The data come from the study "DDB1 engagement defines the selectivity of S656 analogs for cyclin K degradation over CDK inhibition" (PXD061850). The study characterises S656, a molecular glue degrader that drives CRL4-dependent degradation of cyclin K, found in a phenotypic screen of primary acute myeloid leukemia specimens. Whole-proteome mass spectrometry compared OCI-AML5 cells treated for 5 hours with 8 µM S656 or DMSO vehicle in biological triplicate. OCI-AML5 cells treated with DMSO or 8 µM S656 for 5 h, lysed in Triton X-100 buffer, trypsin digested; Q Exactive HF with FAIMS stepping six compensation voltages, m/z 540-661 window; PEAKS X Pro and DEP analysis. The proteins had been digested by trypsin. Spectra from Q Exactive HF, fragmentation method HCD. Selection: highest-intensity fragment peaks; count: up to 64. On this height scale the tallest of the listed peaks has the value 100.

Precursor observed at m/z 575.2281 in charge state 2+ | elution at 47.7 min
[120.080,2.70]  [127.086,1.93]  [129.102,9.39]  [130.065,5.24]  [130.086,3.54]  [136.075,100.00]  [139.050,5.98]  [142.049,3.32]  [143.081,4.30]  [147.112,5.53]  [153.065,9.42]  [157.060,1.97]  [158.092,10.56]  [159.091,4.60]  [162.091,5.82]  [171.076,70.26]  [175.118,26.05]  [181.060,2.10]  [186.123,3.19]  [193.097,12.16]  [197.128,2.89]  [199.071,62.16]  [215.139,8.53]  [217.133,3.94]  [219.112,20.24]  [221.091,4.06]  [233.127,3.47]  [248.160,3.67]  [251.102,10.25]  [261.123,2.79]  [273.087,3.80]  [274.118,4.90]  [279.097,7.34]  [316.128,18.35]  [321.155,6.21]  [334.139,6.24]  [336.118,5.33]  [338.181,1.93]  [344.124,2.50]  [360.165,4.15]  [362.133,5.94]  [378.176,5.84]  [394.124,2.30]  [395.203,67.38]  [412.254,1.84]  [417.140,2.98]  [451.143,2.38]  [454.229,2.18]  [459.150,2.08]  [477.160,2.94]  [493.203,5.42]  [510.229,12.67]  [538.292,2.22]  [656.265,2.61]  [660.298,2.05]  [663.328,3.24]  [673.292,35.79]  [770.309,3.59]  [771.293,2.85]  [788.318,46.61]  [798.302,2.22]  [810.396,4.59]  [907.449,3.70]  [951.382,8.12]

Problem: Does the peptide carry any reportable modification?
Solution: Yes. To be listed: an acetaldehyde adduct on the N-terminus.

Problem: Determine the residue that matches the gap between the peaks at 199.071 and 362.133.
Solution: Observed difference: 163.062. Matching residue: tyrosine (Y). Residue mass: 163.063.

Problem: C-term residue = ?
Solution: The residue is arginine (R).

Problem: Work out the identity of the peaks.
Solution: 175.118 = y1 +R | 338.181 = y2 +Y | 395.203 = y3 +G | 510.229 = y4 +D | 673.292 = y5 +Y | 788.318 = y6 +D | 951.382 = y7 +Y | 142.049 = b1 +[Delta:H(2)C(2)]-D | 199.071 = b2 +G | 362.133 = b3 +Y | 477.160 = b4 +D | 158.092 = y1-NH3 | 321.155 = y2-NH3 | 378.176 = y3-NH3 | 493.203 = y4-NH3 | 656.265 = y5-NH3 | 770.309 = y6-H2O | 771.293 = y6-NH3 | 181.060 = b2-H2O | 344.124 = b3-H2O | 459.150 = b4-H2O | 171.076 = a2 | 334.139 = a3 | 193.097 = internal-GY-CO | 221.091 = internal-GY | 251.102 = internal-YD-CO | 279.097 = internal-YD | 336.118 = internal-GYD | 394.124 = internal-DYD | 451.143 = internal-DYDG | 136.075 = immonium Y

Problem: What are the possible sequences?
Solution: [Delta:H(2)C(2)]-DGYDYDGYR
Conf.: 85%
Other possibilities: -